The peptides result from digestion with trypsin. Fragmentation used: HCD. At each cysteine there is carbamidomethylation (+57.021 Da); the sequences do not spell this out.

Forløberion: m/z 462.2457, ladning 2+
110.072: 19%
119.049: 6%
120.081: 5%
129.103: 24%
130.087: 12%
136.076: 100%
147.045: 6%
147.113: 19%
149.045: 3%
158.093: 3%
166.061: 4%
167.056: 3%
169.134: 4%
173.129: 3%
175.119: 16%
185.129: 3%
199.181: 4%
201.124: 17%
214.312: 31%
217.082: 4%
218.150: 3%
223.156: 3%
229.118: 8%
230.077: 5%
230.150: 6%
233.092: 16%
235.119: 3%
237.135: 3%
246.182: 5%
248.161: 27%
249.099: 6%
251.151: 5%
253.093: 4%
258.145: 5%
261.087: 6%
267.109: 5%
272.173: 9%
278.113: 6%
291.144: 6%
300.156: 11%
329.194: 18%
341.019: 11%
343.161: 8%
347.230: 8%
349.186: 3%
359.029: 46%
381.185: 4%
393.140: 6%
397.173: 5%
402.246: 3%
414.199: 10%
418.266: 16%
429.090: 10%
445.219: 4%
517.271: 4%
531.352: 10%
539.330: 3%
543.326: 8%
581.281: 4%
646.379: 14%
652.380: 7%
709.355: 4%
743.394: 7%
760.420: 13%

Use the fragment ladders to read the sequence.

Precursor neutral mass is 922.477 Da (m/z 462.2457, charge state 2+).

Here is the y series, read from the C-terminus and starting from water plus a proton (19.018):
y1 147.113: +128.095 = K
y2 248.161: +101.048 = T
y3 347.230: +99.069 = V
y4 418.266: +71.036 = A
y5 531.352: +113.086 = L/I
y6 646.379: +115.027 = D
y7 760.420: +114.041 = N
Delta (MH+ - last y): 163.06 = Y

b series, reading in from the N-terminus, initial value a proton (1.007):
b2 278.113: +277.106 = perhaps N + Y (order unknown)
b3 393.140: +115.027 = D

The matched sequence, YNDIAVTK, has a theoretical mass of 922.476 Da. Telling L from I takes more than these masses.

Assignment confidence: 99%
Matched peaks:
129.103: y1-H2O
130.087: y1-NH3
136.076: imm Y
147.113: y1
185.129: internal IA
201.124: y4-NH3++
229.118: internal DI
230.077: internal ND
230.150: y2-H2O
248.161: y2
261.087: b2-NH3
278.113: b2
300.156: internal DIA
343.161: internal NDI
347.230: y3
393.140: b3
414.199: internal NDIA
418.266: y4
531.352: y5
646.379: y6
743.394: y7-NH3
760.420: y7